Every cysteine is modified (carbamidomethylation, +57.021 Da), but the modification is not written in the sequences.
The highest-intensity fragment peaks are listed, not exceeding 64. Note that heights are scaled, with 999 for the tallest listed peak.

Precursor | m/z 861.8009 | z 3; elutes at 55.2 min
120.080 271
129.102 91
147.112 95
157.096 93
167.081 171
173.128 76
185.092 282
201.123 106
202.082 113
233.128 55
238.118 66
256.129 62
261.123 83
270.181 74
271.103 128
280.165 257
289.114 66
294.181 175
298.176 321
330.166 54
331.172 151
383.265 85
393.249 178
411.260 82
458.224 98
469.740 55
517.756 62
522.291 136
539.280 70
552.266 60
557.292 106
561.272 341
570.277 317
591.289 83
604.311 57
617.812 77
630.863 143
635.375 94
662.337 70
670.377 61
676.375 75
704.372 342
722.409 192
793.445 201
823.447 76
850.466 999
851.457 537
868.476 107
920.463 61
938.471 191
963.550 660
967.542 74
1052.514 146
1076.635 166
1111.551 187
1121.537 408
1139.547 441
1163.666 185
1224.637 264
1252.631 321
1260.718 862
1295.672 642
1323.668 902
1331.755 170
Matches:
#1 SSRPYLFSNSLAPSIIGASLEVFK - 0.99
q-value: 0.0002
Protein: 2-amino-3-ketobutyrate coenzyme A ligase (kbl, A0A2G9II59)
Location: 264-287
Protein's organism: Prevotella intermedia
Peptide ends: one end was not made by the enzyme
Stretches of unproven order: S1-R3, P4-Y5, F7-S8
Peak identities: 120.080 immonium F, 129.102 y1-H2O, 147.112 y1, 157.096 internal PS-CO, 167.081 internal PS-H2O, 173.128 internal SL-CO, 185.092 internal PS, 201.123 internal SL, 202.082 internal SN, 233.128 internal PY-CO, 238.118 internal APS-H2O, 256.129 internal APS, 261.123 internal PY, 271.103 internal SNS-H2O, 280.165 internal PSI-H2O, 289.114 internal SNS, 294.181 y2, 298.176 internal PSI, 330.166 internal SLE, 331.172 b3, 393.249 y3, 411.260 internal PSII, 469.740 b8^2, 517.756 b9-H2O^2, 522.291 y4, 561.272 b10-H2O^2, 570.277 b10^2, 591.289 b5, 617.812 b11-H2O^2, 630.863 y12^2, 635.375 y5, 662.337 b12^2, 676.375 a6, 704.372 b6, 722.409 y6, 793.445 y7, 850.466 y8, 920.463 b8-H2O, 938.471 b8, 963.550 y9, 1052.514 b9, 1076.635 y10, 1111.551 a10, 1121.537 b10-H2O, 1139.547 b10, 1163.666 y11, 1224.637 a11, 1252.631 b11, 1260.718 y12, 1295.672 a12, 1323.668 b12, 1331.755 y13

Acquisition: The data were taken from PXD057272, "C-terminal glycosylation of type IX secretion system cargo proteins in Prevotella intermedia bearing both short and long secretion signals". The sample is from Prevotella intermedia ATCC 25611 = DSM 20706. Sample conditions: strain: ATCC 25611; medium: brain-heart infusion and tryptic soy broth with hemin, vitamin K and cysteine; time: 24 h growth. Digestion was done with trypsin. Mass spectrometer used: Orbitrap Fusion Lumos.